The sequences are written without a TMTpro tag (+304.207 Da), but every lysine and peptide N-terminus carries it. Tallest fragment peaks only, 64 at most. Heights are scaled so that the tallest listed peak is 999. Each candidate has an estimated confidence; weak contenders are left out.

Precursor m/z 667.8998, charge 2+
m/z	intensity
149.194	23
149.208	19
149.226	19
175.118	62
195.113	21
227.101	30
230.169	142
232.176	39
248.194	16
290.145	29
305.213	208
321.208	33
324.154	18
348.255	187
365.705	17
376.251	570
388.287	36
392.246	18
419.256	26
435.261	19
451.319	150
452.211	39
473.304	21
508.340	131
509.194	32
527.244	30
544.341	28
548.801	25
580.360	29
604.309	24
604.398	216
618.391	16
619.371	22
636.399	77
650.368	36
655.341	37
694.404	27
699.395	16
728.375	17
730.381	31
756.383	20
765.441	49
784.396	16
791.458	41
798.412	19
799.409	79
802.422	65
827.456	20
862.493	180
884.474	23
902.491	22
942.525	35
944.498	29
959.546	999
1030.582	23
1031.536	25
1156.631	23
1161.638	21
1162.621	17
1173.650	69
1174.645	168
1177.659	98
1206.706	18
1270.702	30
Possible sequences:
- APPEQGK (0.99)
Chemical formula: C47[13C]14H101N11[15N]4O17
Error: -0.0 ppm
Intensity explained: 61%
Bond coverage: 6 of 6
From protein: Sterol O-acyltransferase 1 (Soat1, Q61263)
Protein positions: 104-110
Organism: Mus musculus
Measured neutral mass: 1333.785 Da
Fragment matches:
m/z 195.113: int(PP)
m/z 227.101: int(PE)
m/z 305.213: cleaved tag
m/z 324.154: int(PPE)
m/z 348.255: a1
m/z 376.251: b1
m/z 451.319: y1
m/z 452.211: int(PPEQ)
m/z 473.304: b2
m/z 508.340: y2
m/z 618.391: y3-H2O
m/z 619.371: y3-NH3
m/z 636.399: y3
m/z 699.395: b4
m/z 765.441: y4
m/z 827.456: b5
m/z 862.493: y5
m/z 884.474: b6
m/z 942.525: y6-NH3
m/z 959.546: y6

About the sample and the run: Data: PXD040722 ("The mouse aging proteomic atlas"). Organism of origin: Mus musculus. Recorded for this sample: strain: C57BL/6J; genotype: wild type; mixed in run: ages 6, 15, 24 and 30 months. Digested with trypsin. The measurements were made on Orbitrap Fusion Lumos.